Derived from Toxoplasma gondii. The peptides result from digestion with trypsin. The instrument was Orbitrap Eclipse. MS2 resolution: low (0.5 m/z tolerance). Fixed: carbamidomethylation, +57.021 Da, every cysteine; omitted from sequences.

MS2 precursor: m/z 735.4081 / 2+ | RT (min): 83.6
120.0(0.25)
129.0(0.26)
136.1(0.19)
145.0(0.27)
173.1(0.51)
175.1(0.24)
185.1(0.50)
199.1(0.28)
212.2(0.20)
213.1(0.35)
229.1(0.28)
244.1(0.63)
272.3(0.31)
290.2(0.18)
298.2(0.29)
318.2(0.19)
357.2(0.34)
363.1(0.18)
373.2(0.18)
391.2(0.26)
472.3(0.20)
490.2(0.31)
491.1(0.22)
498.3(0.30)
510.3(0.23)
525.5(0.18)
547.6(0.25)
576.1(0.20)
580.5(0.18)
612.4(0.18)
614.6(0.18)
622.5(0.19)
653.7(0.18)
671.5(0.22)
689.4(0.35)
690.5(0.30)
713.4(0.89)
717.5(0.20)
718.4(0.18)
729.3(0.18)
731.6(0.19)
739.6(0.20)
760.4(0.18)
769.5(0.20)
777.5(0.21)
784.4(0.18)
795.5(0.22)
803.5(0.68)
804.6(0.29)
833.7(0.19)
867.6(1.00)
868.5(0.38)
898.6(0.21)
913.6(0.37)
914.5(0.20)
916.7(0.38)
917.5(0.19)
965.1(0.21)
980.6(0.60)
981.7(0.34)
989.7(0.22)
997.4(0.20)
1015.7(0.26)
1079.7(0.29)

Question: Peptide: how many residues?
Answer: The peptide is 13 residues long.

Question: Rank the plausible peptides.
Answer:
1. TAAFVLPM[+15.9949]LTYVK, confident

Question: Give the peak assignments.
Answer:
  510.3 y4
  867.6 y7
  980.6 y8
  1079.7 y9
  173.1 b2
  244.1 b3
  391.2 b4
  490.2 b5
  129.0 y1-H2O
  229.1 y2-NH3
  373.2 b4-H2O
  472.3 b5-H2O
  145.0 a2
  363.1 a4
  120.0 F immonium
  136.1 Y immonium
  868.5 y7 iso1
  981.7 y8 iso1

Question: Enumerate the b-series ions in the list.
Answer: b2, b3, b4 and b5.

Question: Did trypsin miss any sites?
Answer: Missed cleavages: none.